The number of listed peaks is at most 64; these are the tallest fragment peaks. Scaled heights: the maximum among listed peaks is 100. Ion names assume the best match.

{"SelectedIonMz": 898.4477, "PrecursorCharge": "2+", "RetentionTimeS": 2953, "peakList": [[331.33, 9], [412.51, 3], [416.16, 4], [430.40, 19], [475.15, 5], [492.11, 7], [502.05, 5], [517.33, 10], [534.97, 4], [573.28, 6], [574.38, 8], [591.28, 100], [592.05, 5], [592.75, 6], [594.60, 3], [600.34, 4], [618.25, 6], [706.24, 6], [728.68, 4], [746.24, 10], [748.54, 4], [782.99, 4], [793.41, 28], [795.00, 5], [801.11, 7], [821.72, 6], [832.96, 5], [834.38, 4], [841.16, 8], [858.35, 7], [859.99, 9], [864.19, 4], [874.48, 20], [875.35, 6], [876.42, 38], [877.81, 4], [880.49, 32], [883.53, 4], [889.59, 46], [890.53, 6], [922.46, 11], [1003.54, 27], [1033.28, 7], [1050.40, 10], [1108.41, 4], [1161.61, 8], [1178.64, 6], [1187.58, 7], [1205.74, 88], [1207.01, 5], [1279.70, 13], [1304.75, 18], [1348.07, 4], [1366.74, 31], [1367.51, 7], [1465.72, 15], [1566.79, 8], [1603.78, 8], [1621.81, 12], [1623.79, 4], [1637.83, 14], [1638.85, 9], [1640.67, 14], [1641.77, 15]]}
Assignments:
- 591.28: y5
- 1205.74: b9
- 889.59: prec-H2O²⁺
- 1366.74: y12
- 793.41: y7
- 1003.54: b7
- 874.48: b6
- 430.40: b2
- 1304.75: b10
- 1465.72: y13
- 1279.70: y11
- 1621.81: b13
- 922.46: y8
- 517.33: b3
- 746.24: b5
- 1050.40: y9
- 331.33: b1
- 574.38: y5-NH3
- 1161.61: y10-NH3
- 1603.78: b13-H2O
- 492.11: y4
- 1187.58: b9-H2O
- 875.35: b6 M+1
- 573.28: y5-H2O
- 1178.64: y10
- 706.24: y6
- 618.25: b4
- 475.15: y4-NH3
- 600.34: b4-H2O
- 412.51: b2-H2O
Rank 1: [TMT6plex]-TVSTQQESDVSTER
Assignment confidence: 99%
Modifications: a TMT 6/10/11-plex tag on the N-terminus
Elemental formula: C69[13C]4H123N20[15N]O31
Explained intensity: 67%
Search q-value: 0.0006
Protein match: Golgin 84 (PAPYR_6915, A0ABQ8UE72)
Precursor neutral mass: 1794.881 Da
Residues the ladder does not order: S11-E13

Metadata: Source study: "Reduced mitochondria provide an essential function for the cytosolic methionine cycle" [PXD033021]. Sample from Paratrimastix pyriformis. Conditions of this sample: material: cells; tmt channels: differential centrifugation subcellular fractions (LOPIT). Protein cleavage by trypsin. Spectra from Orbitrap Fusion, fragmentation method CID. Fragments were measured at unit resolution, so match them within 0.5 m/z.